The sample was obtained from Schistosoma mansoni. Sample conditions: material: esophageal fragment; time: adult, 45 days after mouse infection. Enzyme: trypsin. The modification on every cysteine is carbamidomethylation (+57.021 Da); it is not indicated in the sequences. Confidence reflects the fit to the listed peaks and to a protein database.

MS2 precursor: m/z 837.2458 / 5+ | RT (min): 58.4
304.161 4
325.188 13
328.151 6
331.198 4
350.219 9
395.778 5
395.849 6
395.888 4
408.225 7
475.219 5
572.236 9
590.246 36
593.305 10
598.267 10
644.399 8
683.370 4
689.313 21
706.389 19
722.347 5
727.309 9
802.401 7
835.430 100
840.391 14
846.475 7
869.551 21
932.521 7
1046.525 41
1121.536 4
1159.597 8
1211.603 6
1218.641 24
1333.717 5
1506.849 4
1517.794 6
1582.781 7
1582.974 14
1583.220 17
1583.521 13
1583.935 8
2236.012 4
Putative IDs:
1. IHVENLEPNITTGVPTEFDVITAGAGPPNNSKPKPTVTVK - 90%
Mods: none | Molecular formula: C186H301N49O60 | Monoisotopic mass: 4181.2008 Da | Error: -2.0 ppm | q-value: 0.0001 | Measured neutral mass: 4181.193 Da
Annotated peaks:
644.399,y6
869.551,y8
846.475,y17++
932.521,y19++
350.219,b3
593.305,b5
706.389,b6
835.430,b7
1046.525,b9
1517.794,b14
325.188,int. PNI
328.151,int. PTE
475.219,int. PTEF
590.246,int. PTEFD
689.313,int. PTEFDV